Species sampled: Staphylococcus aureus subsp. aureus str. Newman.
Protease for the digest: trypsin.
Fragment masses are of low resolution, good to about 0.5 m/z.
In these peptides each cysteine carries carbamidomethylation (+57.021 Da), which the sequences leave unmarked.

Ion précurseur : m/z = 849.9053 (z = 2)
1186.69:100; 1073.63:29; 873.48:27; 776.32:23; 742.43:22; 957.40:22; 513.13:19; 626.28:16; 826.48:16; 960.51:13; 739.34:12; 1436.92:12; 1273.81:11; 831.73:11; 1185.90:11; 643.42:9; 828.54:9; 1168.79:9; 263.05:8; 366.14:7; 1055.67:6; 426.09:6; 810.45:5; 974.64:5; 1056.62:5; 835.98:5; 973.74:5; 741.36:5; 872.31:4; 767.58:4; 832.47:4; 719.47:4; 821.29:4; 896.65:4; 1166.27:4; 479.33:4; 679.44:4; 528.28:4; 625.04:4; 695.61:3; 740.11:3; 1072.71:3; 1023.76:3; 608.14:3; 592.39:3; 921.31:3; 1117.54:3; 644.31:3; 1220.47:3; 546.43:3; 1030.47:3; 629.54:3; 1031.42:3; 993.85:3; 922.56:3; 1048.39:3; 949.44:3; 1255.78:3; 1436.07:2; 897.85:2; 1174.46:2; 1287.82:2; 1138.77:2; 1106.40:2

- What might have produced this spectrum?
  1. IK(+8.01)DYDVMSLISYDE - 0.99

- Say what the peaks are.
  y2 (263.05), y3 (426.09), y4 (513.13), b4 (528.28), y5 or b5-NH3 (626.28), b5 (643.42), b5 13C (644.31), y6 (739.34), b6 (742.43), b13++ (776.32), y7 (826.48), b7 (873.48), y8 (957.40), b8 (960.51), b9-H2O (1055.67), b9 (1073.63), b10-H2O (1168.79), b10 (1186.69), b11-H2O (1255.78), b11 (1273.81), b12 (1436.92)